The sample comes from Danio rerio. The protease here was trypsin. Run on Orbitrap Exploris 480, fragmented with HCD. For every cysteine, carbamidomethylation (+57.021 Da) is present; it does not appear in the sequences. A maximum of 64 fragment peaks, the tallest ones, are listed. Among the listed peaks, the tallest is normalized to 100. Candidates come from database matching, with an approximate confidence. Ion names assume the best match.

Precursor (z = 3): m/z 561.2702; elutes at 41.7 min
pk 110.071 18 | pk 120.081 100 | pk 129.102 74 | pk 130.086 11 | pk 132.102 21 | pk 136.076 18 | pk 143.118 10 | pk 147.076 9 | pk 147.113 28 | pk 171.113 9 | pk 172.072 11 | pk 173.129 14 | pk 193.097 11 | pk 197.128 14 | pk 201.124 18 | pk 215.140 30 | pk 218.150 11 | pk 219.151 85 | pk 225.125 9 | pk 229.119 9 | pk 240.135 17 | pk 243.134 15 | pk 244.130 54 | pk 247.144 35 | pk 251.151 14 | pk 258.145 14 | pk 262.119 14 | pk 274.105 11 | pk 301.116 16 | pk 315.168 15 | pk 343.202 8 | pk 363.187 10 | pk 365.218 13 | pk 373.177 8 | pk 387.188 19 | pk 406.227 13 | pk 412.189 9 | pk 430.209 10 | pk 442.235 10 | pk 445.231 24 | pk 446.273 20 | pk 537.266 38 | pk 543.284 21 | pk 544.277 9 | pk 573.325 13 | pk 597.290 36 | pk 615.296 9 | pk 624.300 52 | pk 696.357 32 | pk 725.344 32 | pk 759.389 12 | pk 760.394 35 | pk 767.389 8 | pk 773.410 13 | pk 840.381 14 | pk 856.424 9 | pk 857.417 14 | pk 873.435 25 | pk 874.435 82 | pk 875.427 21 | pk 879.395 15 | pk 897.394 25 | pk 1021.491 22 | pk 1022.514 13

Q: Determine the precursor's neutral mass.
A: 1680.789 Da; that is (m/z − 1.00728) times 3.

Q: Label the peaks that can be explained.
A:
mz,ion
120.081,imm F
129.102,y1-H2O
624.300,y6
537.266,y5
597.290,b5-H2O
725.344,y7
696.357,b6-H2O
215.140,a2
147.113,y1
897.394,y9
201.124,y2-NH3
243.134,b2
879.395,y9-H2O
840.381,y8
365.218,y3
130.086,y1-NH3
274.105,GDT internal
218.150,y2
225.125,b2-H2O
615.296,b5
767.389,b7-H2O

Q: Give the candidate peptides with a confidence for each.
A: ELEKDVAGDTSGDFAK (99%)